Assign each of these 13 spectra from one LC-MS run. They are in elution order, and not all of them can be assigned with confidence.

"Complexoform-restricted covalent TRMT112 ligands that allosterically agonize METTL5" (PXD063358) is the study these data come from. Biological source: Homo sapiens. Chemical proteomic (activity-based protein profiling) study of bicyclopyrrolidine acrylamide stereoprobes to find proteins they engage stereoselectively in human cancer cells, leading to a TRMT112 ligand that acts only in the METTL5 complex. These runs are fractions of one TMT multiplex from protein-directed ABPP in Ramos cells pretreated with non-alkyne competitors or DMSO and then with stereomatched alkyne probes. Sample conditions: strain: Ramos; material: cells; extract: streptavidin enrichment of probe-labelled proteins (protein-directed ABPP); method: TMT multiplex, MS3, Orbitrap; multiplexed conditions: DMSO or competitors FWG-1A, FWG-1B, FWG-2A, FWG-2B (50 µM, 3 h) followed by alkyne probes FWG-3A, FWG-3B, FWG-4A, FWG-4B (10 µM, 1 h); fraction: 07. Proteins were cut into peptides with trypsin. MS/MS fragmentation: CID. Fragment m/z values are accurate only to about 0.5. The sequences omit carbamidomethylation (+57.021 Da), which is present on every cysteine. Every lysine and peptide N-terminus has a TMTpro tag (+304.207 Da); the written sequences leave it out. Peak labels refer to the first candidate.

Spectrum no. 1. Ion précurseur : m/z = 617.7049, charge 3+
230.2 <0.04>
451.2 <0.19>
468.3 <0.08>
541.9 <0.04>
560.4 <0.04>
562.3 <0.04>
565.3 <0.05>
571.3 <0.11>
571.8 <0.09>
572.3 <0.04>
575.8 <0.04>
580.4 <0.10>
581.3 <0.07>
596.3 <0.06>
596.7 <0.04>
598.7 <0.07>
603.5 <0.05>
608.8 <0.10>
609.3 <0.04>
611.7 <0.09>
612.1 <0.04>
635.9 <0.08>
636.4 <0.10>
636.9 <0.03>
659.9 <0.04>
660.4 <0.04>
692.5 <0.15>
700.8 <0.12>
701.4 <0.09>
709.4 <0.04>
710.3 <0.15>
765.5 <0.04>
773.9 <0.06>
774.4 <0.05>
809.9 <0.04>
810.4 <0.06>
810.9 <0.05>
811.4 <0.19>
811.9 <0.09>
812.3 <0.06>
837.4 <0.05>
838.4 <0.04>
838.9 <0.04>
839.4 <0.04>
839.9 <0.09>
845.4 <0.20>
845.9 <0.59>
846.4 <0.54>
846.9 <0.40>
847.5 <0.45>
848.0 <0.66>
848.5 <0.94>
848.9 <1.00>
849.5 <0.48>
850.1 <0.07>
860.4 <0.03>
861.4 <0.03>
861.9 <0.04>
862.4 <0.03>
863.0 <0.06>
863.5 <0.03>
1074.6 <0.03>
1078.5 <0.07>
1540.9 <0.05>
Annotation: 451.2 -> y1, 580.4 -> y2, 709.4 -> y3, 571.3 -> y4++, 635.9 -> y5++, 468.3 -> b1, 710.3 -> b3, 700.8 -> b6++, 611.7 -> prec-H2O+++
Rank 1: YLEKEEK [good, 90%]
Modifications: only the fixed ones
Calculated monoisotopic mass: 1850.0971 Da
Cleavages seen: 6 of 6
Protein: Serine palmitoyltransferase 1 (SPTLC1, O15269)

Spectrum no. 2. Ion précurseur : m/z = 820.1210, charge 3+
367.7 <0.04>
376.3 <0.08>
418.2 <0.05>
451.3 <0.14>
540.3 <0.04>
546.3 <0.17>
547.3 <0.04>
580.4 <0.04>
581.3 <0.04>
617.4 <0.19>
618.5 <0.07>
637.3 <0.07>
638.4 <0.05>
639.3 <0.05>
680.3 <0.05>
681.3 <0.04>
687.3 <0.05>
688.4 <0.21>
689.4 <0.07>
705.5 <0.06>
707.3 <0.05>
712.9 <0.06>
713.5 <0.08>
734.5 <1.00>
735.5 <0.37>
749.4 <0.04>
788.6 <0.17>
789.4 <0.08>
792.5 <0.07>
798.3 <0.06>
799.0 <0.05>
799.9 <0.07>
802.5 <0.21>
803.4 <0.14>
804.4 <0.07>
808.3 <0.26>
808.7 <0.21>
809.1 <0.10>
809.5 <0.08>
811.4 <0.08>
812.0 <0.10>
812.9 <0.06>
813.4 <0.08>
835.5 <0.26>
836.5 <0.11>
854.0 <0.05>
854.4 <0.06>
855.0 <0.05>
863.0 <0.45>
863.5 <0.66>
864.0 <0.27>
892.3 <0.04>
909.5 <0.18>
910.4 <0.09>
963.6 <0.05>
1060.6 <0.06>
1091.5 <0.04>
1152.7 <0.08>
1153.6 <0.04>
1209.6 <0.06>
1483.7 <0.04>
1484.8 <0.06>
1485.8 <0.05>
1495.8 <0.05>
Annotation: 451.3 -> y1, 580.4 -> y2, 637.3 -> y3, 734.5 -> y4, 367.7 -> y4++, 835.5 -> y5, 418.2 -> y5++, 963.6 -> y6, 1091.5 -> y8, 376.3 -> b1, 546.3 -> b3, 617.4 -> b4, 688.4 -> b5, 1152.7 -> b10, 712.9 -> b13++, 1495.8 -> b14, 863.0 -> b16++, 854.0 -> b16-H2O++, 788.6 -> a6, 547.3 -> b3 isotope, 618.5 -> b4 isotope, 735.5 -> y4 isotope, 836.5 -> y5 isotope, 1153.6 -> b10 isotope
Rank 1: AGLAAQPPAASQGAQTPGEK [firm, 99%]
Modifications: only the fixed ones
Calculated monoisotopic mass: 2457.3473 Da
Cleavages seen: 13 of 19
Protein: SAYSvFN domain-containing protein 1 (SAYSD1, Q9NPB0)

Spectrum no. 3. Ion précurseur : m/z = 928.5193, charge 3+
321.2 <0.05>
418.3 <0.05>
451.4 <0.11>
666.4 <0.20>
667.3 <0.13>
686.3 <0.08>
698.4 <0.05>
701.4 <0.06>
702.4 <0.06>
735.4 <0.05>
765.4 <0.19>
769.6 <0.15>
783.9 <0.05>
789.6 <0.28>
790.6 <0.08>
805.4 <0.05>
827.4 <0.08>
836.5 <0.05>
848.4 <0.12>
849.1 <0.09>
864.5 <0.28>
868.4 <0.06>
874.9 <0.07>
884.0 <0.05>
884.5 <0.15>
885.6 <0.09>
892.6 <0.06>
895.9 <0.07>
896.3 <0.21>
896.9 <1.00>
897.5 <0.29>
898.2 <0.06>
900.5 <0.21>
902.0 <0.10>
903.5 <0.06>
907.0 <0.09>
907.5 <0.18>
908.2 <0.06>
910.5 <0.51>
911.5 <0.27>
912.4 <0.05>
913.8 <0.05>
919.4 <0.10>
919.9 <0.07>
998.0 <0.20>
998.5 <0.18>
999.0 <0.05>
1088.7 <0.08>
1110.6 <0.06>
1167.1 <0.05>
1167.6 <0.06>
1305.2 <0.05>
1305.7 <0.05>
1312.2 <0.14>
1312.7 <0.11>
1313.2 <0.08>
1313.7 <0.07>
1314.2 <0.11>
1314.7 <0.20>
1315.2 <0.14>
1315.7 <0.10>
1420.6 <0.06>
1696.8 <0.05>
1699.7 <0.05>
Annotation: 451.4 -> y1, 789.6 -> y4, 903.5 -> y5, 1088.7 -> y7, 698.4 -> b3, 827.4 -> b4, 884.5 -> b5, 783.9 -> b8++, 848.4 -> b9++, 884.0 -> b10++, 998.0 -> b12++, 1110.6 -> b14++, 1167.1 -> b15++, 790.6 -> y4 isotope, 885.6 -> b5 isotope
Rank 1: TYEEGLKHEANNPQLK [good, 90%]
Modifications: only the fixed ones
Calculated monoisotopic mass: 2782.5435 Da
Cleavages seen: 10 of 15
Protein: Stress-induced-phosphoprotein 1 (STIP1, P31948)

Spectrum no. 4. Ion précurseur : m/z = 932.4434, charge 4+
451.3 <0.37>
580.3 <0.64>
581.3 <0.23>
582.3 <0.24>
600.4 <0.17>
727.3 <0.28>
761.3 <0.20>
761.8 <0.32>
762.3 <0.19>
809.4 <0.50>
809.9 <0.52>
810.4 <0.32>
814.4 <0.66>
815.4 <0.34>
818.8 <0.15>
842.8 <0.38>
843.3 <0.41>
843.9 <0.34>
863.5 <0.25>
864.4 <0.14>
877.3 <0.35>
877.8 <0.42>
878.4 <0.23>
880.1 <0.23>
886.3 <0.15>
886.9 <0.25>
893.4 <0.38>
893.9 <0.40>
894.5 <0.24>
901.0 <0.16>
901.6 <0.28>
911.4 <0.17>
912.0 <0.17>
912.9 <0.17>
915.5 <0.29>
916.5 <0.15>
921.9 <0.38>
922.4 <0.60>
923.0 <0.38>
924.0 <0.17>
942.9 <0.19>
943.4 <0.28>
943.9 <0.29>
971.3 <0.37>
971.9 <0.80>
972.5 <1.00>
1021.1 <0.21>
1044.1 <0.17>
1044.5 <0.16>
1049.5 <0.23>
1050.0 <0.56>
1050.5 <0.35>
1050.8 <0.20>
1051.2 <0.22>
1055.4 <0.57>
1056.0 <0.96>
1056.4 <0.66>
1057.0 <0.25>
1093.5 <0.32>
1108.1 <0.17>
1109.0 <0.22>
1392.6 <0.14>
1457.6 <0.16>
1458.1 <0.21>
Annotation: 451.3 -> y1, 580.3 -> y2, 727.3 -> y3, 814.4 -> y4, 809.4 -> y11++, 893.4 -> y13++, 922.4 -> y14++, 842.8 -> b12++, 886.3 -> b13++, 943.4 -> b14++, 971.9 -> b15++, 1056.0 -> b17++, 1457.6 -> b24++, 761.3 -> b11++ or y10++, 581.3 -> y2 isotope, 815.4 -> y4 isotope
Rank 1: NSMHVDM(ox)ADEAYSIGPAPSQQSYLSM(ox)EK [tentative, 50%]; or NSM(ox)HVDMADEAYSIGPAPSQQSYLSM(ox)EK [tentative, 40%]
Protein: Methylcrotonoyl-CoA carboxylase subunit alpha, mitochondrial (MCCC1, Q96RQ3)

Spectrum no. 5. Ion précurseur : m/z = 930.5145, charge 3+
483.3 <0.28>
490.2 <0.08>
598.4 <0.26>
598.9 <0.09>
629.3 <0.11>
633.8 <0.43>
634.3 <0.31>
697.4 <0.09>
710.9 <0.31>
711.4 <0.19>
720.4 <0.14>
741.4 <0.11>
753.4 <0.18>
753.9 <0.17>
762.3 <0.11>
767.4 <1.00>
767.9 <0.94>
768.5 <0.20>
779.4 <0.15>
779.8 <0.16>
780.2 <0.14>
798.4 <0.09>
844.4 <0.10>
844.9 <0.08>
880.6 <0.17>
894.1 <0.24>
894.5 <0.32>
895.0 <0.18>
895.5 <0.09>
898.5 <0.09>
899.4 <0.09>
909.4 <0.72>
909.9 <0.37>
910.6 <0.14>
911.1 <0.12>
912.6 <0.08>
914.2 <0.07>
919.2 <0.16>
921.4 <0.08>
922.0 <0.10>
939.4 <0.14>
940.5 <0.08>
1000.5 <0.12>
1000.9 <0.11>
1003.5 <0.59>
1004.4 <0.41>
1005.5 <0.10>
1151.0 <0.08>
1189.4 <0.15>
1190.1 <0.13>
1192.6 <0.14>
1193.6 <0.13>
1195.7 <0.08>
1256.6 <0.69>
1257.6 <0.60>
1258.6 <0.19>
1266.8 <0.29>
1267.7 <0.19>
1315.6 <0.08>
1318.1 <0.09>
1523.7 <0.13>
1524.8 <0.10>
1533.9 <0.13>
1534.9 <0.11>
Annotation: 490.2 -> y4, 1003.5 -> y9, 1256.6 -> y12, 629.3 -> y12++, 1523.7 -> y15, 762.3 -> y15++, 798.4 -> y16++, 483.3 -> b3++, 1195.7 -> b5, 598.4 -> b5++, 1266.8 -> b6, 633.8 -> b6++, 710.9 -> b8++, 1533.9 -> b9, 767.4 -> b9++, 844.4 -> b11++, 894.1 -> b12++, 1151.0 -> b17++, 1004.4 -> y9 isotope, 1257.6 -> y12 isotope, 1267.7 -> b6 isotope, 1524.8 -> y15 isotope, 1534.9 -> b9 isotope
Rank 1: KIDTEAPGLPGVPVTTDAM(ox)PR [good, 90%]
Modifications: oxidation on M19
Calculated monoisotopic mass: 2788.5290 Da
Cleavages seen: 8 of 20
Protein: Uncharacterized protein C15orf39 (C15orf39, Q6ZRI6)

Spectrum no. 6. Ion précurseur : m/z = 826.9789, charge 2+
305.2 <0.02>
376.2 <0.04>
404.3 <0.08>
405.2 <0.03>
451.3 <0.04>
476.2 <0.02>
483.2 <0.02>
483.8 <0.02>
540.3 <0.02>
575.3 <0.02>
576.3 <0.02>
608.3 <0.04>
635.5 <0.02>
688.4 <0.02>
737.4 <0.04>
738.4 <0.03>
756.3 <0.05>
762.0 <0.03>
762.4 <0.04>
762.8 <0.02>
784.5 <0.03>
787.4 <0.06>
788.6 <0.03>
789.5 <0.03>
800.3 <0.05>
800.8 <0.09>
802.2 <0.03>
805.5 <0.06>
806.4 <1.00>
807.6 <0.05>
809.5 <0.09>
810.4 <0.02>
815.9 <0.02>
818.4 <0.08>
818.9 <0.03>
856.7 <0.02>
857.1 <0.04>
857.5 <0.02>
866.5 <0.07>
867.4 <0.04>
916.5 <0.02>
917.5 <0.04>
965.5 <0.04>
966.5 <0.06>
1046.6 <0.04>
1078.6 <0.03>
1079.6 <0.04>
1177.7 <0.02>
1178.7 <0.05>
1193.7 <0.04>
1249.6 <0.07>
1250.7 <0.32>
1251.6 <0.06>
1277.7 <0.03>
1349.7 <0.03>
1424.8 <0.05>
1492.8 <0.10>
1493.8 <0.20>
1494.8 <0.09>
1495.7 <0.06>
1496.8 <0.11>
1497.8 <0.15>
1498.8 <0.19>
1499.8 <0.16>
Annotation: 476.2 -> y4, 575.3 -> y5, 688.4 -> y6, 787.4 -> y7, 916.5 -> y8, 1249.6 -> y11, 404.3 -> b1, 608.3 -> b3, 737.4 -> b4, 866.5 -> b5, 965.5 -> b6, 1078.6 -> b7, 1177.7 -> b8, 376.2 -> a1, 405.2 -> b1 isotope, 788.6 -> y7 isotope, 867.4 -> b5 isotope
Rank 1: VGFEEVIVVTTR [good, 90%]
Modifications: only the fixed ones
Calculated monoisotopic mass: 1651.9470 Da
Cleavages seen: 7 of 11
Protein: Translation initiation factor eIF2B subunit gamma (EIF2B3, Q9NR50)

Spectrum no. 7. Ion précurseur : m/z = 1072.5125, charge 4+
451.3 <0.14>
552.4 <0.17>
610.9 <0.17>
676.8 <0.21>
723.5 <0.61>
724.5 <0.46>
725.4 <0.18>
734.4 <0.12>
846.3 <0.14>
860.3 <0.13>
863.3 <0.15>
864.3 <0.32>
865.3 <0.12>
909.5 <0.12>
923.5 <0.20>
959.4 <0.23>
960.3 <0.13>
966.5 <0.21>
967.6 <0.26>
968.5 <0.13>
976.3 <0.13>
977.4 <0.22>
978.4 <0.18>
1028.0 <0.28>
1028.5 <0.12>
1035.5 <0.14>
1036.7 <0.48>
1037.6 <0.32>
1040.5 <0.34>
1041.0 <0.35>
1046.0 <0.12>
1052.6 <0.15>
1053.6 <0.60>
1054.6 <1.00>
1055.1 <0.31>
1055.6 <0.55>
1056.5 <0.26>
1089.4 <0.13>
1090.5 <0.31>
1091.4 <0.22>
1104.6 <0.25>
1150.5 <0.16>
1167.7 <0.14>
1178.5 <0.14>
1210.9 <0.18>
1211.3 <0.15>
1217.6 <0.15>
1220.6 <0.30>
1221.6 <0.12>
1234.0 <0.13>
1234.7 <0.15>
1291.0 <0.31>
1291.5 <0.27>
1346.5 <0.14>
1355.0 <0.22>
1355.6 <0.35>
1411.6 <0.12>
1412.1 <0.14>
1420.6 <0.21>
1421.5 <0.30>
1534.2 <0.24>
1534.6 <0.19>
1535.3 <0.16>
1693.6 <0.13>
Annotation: 1052.6 -> y9, 1220.6 -> y11, 610.9 -> y11++, 1040.5 -> y19++, 1090.5 -> y20++, 1234.0 -> y22++, 1291.0 -> y23++, 1355.6 -> y24++, 1412.1 -> y25++, 923.5 -> b6, 1036.7 -> b7, 1055.1 -> b16++, 1534.2 -> b25++, 1035.5 -> y9-NH3, 1037.6 -> b7 isotope, 1221.6 -> y11 isotope
Rank 1: ELFASALSNDLLQNCQVSEEDGRGEPAM(ox)ESSQIVSR [good, 90%]
Modifications: oxidation on M28
Calculated monoisotopic mass: 4286.0392 Da
Cleavages seen: 10 of 35
Protein: Pericentriolar material 1 protein (PCM1, Q15154)

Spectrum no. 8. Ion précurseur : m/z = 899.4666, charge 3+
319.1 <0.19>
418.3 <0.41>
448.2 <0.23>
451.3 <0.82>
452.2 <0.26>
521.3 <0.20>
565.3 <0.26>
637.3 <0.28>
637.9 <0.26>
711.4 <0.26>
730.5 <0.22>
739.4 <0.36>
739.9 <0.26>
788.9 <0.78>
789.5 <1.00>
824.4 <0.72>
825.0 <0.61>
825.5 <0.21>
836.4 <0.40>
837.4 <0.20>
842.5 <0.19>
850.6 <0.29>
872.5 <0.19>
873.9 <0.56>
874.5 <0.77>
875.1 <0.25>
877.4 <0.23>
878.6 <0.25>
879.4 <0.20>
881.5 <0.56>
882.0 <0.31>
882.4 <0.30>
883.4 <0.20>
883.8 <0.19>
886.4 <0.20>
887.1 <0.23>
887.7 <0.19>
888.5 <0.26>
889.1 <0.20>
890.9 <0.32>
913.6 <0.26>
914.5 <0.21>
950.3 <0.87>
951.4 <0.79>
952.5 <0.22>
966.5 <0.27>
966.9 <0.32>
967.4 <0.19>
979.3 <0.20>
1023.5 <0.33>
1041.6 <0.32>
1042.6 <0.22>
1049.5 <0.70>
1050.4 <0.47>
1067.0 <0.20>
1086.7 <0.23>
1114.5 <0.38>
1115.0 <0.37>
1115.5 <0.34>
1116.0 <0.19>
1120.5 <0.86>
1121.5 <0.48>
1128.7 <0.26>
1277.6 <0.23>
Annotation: 319.1 -> y3, 448.2 -> y4, 836.4 -> y7, 950.3 -> y8, 1049.5 -> y9, 1120.5 -> y10, 418.3 -> b1, 842.5 -> b5, 913.6 -> b6, 1041.6 -> b8, 1128.7 -> b9, 739.4 -> b12++, 788.9 -> b13++, 824.4 -> b14++, 874.5 -> b15++, 730.5 -> b12-H2O++, 837.4 -> y7 isotope, 1042.6 -> b8 isotope, 1050.4 -> y9 isotope, 1121.5 -> y10 isotope
Rank 1: LPLTLAGASYEGVAVNDCIESGR [firm, 99%]
Modifications: only the fixed ones
Calculated monoisotopic mass: 2695.3812 Da
Cleavages seen: 12 of 22
Protein: Protoporphyrinogen oxidase (PPOX, P50336)

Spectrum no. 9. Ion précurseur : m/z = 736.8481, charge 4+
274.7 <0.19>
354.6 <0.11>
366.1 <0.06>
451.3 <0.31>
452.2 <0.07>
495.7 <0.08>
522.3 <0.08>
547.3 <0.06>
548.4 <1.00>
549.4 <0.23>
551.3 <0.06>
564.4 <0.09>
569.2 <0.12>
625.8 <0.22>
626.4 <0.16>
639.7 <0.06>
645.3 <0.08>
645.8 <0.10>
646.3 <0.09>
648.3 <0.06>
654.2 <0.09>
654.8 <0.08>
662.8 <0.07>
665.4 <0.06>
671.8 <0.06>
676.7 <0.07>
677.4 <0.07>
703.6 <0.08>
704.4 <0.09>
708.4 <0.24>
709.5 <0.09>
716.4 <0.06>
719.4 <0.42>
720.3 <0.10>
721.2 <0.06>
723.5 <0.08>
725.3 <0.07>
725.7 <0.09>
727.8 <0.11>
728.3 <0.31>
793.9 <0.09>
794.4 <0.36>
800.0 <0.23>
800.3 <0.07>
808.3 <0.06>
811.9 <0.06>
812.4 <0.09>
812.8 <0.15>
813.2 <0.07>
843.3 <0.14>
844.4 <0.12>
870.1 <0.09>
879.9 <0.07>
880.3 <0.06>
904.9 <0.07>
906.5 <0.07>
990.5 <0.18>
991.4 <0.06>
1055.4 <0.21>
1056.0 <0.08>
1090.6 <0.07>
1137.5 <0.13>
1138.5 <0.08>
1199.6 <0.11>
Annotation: 451.3 -> y1, 548.4 -> y2, 274.7 -> y2++, 708.4 -> y3, 354.6 -> y3++, 551.3 -> b2, 843.3 -> b4, 990.5 -> b5, 1137.5 -> b6, 569.2 -> b6++, 719.4 -> b9++, 812.8 -> b10++, 1055.4 -> b14++, 452.2 -> y1 isotope, 549.4 -> y2 isotope, 709.5 -> y3 isotope, 991.4 -> b5 isotope, 1138.5 -> b6 isotope
Rank 1: DMEYFFGENWEEQVQCPK [good, 90%]
Modifications: only the fixed ones
Calculated monoisotopic mass: 2943.3705 Da
Cleavages seen: 10 of 17
Protein: Heme oxygenase 2 (HMOX2, P30519)

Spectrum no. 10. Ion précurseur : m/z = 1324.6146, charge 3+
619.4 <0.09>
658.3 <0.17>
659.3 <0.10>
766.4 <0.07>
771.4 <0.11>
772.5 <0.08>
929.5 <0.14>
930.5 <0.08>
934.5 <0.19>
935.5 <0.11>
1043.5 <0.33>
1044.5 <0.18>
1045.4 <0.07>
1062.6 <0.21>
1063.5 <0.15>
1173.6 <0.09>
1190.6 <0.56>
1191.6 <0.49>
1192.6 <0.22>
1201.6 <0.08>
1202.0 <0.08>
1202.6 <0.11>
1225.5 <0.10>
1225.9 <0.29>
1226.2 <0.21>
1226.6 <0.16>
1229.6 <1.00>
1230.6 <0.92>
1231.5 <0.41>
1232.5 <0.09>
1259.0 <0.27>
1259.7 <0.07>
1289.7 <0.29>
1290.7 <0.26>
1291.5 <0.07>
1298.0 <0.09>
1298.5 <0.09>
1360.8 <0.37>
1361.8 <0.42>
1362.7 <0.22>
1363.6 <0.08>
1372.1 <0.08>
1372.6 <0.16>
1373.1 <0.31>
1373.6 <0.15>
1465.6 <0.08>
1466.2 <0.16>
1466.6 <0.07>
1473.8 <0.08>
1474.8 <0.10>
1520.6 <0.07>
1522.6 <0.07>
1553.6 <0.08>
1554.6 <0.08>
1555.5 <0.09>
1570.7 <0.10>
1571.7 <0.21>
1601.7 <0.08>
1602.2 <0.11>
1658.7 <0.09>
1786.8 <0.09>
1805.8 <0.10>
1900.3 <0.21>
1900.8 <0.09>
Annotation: 658.3 -> y5, 771.4 -> y6, 934.5 -> y7, 1062.6 -> y8, 1190.6 -> y9, 1289.7 -> y10, 1360.8 -> y11, 1473.8 -> y12, 1202.0 -> y20++, 1372.6 -> y23++, 1465.6 -> y24++, 1522.6 -> y25++, 619.4 -> b3, 766.4 -> b4, 929.5 -> b5, 1043.5 -> b6, 1229.6 -> b7, 1570.7 -> b10, 1601.7 -> b24++, 1173.6 -> y9-NH3, 1786.8 -> b12-H2O, 930.5 -> b5 isotope, 935.5 -> y7 isotope, 1063.5 -> y8 isotope, 1191.6 -> y9 isotope, 1230.6 -> b7 isotope, 1290.7 -> y10 isotope
Rank 1: AQDFYNWPDESFDEM(ox)DSTLAVQQYIQQNIR [good, 90%]
Modifications: oxidation on M15
Calculated monoisotopic mass: 3970.8281 Da
Cleavages seen: 14 of 29
Protein: MOB-like protein phocein (MOB4, Q9Y3A3)

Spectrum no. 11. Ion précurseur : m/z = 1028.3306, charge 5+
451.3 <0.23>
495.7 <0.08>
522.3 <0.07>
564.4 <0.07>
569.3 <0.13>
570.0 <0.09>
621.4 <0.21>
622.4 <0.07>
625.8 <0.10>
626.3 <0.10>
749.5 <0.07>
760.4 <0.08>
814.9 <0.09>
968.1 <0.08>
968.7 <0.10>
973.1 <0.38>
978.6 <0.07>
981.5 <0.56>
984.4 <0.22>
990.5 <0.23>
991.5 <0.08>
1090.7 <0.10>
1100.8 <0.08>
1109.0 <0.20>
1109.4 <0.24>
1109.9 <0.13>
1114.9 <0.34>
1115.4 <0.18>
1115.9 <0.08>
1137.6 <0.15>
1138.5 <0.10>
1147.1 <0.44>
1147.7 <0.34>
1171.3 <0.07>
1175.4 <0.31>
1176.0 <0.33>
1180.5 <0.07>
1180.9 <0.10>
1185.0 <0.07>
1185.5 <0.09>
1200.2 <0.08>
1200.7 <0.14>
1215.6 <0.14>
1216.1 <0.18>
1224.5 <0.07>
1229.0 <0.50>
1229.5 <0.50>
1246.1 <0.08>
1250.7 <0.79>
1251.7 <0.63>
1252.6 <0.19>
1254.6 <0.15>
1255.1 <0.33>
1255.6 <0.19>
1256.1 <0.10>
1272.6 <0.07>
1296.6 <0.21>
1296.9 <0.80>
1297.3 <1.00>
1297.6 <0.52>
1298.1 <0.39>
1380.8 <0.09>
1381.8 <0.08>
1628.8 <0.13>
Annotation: 451.3 -> y1, 564.4 -> y2, 621.4 -> y3, 749.5 -> y4, 1380.8 -> y9, 984.4 -> y21+++, 1215.6 -> y28+++, 1296.9 -> y30+++, 990.5 -> b6, 1137.6 -> b7, 569.3 -> b7++, 1250.7 -> b8, 1200.2 -> b20-H2O++, 622.4 -> y3 isotope, 1138.5 -> b7 isotope, 1251.7 -> b8 isotope
Rank 1: ELENAEFIPM(ox)PDSPSPLSAAFSESEKDTLPYEELQGLK [good, 90%]
Modifications: oxidation on M10
Calculated monoisotopic mass: 5136.6199 Da
Cleavages seen: 10 of 37
Protein: Serine/threonine-protein kinase Nek9 (NEK9, Q8TD19)

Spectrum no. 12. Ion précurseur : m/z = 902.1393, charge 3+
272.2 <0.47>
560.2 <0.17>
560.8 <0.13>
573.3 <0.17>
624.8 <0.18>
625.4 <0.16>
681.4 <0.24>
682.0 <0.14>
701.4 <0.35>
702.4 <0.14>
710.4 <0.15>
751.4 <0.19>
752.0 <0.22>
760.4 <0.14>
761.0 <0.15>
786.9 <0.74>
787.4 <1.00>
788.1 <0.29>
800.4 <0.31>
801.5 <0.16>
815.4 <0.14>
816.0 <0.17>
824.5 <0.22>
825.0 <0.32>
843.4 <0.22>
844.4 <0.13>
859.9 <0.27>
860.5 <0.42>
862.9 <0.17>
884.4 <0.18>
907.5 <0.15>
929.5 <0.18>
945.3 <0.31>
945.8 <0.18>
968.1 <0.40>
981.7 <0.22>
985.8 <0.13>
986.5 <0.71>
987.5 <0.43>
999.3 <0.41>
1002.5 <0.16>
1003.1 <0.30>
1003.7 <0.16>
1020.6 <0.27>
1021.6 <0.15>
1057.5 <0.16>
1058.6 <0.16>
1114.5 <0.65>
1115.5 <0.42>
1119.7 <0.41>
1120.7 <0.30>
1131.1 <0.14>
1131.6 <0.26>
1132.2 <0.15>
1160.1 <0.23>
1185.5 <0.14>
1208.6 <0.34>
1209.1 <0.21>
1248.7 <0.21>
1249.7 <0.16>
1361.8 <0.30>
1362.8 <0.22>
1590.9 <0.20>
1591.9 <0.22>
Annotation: 272.2 -> y2, 573.3 -> y5, 701.4 -> y6, 800.4 -> y7, 929.5 -> y8, 986.5 -> y9, 1057.5 -> y10, 1114.5 -> y11, 1185.5 -> y12, 843.4 -> y17++, 907.5 -> b6, 1020.6 -> b7, 1119.7 -> b8, 1248.7 -> b9, 624.8 -> b9++, 1361.8 -> b10, 681.4 -> b10++, 760.4 -> b12++, 1590.9 -> b13, 824.5 -> b14++, 860.5 -> b15++, 1131.6 -> b20++, 1160.1 -> b21++, 786.9 -> b13-H2O++, 815.4 -> b14-H2O++, 1002.5 -> b18++ or b7-H2O, 702.4 -> y6 isotope, 801.5 -> y7 isotope, 987.5 -> y9 isotope, 1021.6 -> b7 isotope, 1120.7 -> b8 isotope, 1249.7 -> b9 isotope, 1362.8 -> b10 isotope, 1591.9 -> b13 isotope
Rank 1: LGDFGLLVELGTAGAGEVQEGDPR [firm, 99%]
Modifications: only the fixed ones
Calculated monoisotopic mass: 2703.4040 Da
Cleavages seen: 16 of 23
Protein: Membrane-associated tyrosine- and threonine-specific cdc2-inhibitory kinase (PKMYT1, Q99640)

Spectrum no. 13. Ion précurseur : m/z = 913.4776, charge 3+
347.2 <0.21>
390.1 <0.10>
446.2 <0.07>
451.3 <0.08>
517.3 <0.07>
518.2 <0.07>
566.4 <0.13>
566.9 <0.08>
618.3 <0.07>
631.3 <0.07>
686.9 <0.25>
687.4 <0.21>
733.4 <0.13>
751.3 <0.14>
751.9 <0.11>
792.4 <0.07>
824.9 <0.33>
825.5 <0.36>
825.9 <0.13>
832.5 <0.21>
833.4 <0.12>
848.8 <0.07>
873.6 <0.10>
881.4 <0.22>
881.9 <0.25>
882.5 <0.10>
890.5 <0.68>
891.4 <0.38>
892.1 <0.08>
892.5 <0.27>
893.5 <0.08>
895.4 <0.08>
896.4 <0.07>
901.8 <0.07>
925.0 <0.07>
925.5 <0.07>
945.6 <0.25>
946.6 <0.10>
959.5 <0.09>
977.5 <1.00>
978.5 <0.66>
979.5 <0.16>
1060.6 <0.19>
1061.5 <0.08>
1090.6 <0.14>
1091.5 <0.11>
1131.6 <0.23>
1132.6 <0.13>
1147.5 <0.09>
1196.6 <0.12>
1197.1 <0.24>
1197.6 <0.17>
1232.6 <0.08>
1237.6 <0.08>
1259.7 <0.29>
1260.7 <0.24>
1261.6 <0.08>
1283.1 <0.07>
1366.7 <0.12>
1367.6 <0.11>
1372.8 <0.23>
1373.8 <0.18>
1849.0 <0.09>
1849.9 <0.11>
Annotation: 347.2 -> y3, 446.2 -> y4, 517.3 -> y5, 890.5 -> y8, 977.5 -> y9, 1090.6 -> y10, 1237.6 -> y11, 1366.7 -> y12, 618.3 -> b3, 733.4 -> b4, 832.5 -> b5, 945.6 -> b6, 1060.6 -> b7, 1131.6 -> b8, 566.4 -> b8++, 1259.7 -> b9, 1372.8 -> b10, 686.9 -> b10++, 751.3 -> b11++, 824.9 -> b12++, 881.9 -> b13++, 1849.0 -> b14, 925.0 -> b14++, 1147.5 -> b18++, 1197.1 -> b19++, 1232.6 -> b20++, 959.5 -> y9-H2O, 833.4 -> b5 isotope, 891.4 -> y8 isotope, 946.6 -> b6 isotope, 978.5 -> y9 isotope, 1061.5 -> b7 isotope, 1091.5 -> y10 isotope, 1132.6 -> b8 isotope, 1260.7 -> b9 isotope, 1367.6 -> y12 isotope, 1373.8 -> b10 isotope, 1849.9 -> b14 isotope
Rank 1: ELADVLDAQIEM(ox)LSPFEAVATR [firm, 99%]
Modifications: oxidation on M12
Calculated monoisotopic mass: 2737.4169 Da
Cleavages seen: 16 of 21
Protein: HAUS augmin-like complex subunit 8 (HAUS8, Q9BT25)